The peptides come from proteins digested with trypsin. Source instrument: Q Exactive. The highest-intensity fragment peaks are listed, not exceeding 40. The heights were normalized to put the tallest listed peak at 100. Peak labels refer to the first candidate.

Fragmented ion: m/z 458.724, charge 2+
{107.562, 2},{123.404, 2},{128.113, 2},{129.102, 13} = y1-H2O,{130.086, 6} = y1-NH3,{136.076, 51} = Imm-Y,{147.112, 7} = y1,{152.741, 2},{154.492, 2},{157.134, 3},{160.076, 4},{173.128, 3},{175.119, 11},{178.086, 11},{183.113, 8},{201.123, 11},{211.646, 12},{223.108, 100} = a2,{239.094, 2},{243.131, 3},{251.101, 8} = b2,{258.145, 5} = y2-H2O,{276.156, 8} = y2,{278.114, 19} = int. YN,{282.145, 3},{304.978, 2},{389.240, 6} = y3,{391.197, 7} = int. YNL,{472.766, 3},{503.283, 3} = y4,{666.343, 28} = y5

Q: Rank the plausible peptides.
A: SYYNLEK
Assignment confidence: secure
Could also be: nothing close